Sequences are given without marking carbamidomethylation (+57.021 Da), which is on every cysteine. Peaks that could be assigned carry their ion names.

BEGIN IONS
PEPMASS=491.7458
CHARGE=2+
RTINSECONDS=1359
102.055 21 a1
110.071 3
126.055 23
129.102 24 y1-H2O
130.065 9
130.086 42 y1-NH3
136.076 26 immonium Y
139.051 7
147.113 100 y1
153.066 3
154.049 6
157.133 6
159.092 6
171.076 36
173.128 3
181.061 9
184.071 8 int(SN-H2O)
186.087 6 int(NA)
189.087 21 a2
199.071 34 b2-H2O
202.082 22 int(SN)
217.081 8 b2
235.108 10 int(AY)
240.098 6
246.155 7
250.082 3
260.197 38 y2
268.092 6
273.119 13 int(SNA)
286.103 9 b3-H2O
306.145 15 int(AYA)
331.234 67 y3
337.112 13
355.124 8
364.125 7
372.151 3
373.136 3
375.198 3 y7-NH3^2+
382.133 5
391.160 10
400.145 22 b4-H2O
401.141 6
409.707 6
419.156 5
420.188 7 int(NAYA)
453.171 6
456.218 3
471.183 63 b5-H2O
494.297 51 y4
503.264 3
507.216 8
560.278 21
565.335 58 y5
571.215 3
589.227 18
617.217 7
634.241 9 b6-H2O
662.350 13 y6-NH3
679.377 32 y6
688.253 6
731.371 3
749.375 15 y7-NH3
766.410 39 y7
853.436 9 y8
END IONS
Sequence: ESSNAYAIK
Confidence: 0.99
Mods: none
Formula: C42H67N11O16
Theoretical neutral mass: 981.4767 Da
Bonds covered: 8 of 8
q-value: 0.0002
Protein: 40S ribosomal protein S5, putative (BN1205_102420, B9PPE8)
Protein's organism: Toxoplasma gondii
Neutral mass: 981.477 Da
Order taken from the database: none

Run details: Sample source (organism): Toxoplasma gondii RH. Enzyme: trypsin. These spectra were measured on Q Exactive.